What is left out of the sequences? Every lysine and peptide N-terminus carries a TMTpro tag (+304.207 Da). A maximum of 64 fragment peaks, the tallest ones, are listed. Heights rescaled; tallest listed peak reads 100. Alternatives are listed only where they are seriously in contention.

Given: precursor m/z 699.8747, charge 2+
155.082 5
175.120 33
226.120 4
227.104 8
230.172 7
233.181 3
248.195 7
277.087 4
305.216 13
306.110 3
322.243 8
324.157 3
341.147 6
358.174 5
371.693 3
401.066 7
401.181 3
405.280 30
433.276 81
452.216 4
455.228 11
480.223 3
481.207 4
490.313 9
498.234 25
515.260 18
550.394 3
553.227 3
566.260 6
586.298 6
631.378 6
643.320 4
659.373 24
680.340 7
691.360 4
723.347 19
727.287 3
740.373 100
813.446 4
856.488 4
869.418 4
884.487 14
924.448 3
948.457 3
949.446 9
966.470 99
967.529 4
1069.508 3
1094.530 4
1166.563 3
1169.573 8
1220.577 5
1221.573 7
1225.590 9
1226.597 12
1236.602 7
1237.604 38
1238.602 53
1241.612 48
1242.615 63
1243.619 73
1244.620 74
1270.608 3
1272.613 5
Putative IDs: {"QPEPGAPGGER": "99%"}
Monoisotopic mass: 1397.7224 Da; Mass error: +8.9 ppm; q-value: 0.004
Marked peaks:
155.082 5 [int. PG]
175.120 33 [y1]
226.120 4 [int. PGA]
227.104 8 [int. PE]
230.172 7 [none]
233.181 3 [none]
248.195 7 [none]
277.087 4 [none]
305.216 13 [cleaved tag]
306.110 3 [none]
322.243 8 [none]
324.157 3 [int. PEP]
341.147 6 [int. PGGE]
358.174 5 [none]
371.693 3 [none]
401.066 7 [none]
401.181 3 [y4-17]
405.280 30 [a1]
433.276 81 [b1]
452.216 4 [int. PEPGA]
455.228 11 [none]
480.223 3 [none]
481.207 4 [none]
490.313 9 [none]
498.234 25 [y5-17]
515.260 18 [y5]
550.394 3 [none]
553.227 3 [none]
566.260 6 [none]
586.298 6 [y6]
631.378 6 [a3]
643.320 4 [y7]
659.373 24 [b3]
680.340 7 [none]
691.360 4 [p-17(2+)]
723.347 19 [y8-17]
727.287 3 [none]
740.373 100 [y8]
813.446 4 [b5]
856.488 4 [a6]
869.418 4 [y9]
884.487 14 [b6]
924.448 3 [none]
948.457 3 [y10-18]
949.446 9 [y10-17]
966.470 99 [y10]
967.529 4 [none]
1069.508 3 [none]
1094.530 4 [none]
1166.563 3 [none]
1169.573 8 [none]
1220.577 5 [none]
1221.573 7 [none]
1225.590 9 [none]
1226.597 12 [none]
1236.602 7 [none]
1237.604 38 [none]
1238.602 53 [none]
1241.612 48 [none]
1242.615 63 [none]
1243.619 73 [none]
1244.620 74 [none]
1270.608 3 [none]
1272.613 5 [none]

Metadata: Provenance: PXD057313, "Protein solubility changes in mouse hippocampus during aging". Species sampled: Mus musculus. Sample details: run type: fraction series; material: hippocampus; fraction: 15. The digestion used trypsin. The measurements used Orbitrap Exploris 480 as the mass spectrometer and HCD for fragmentation.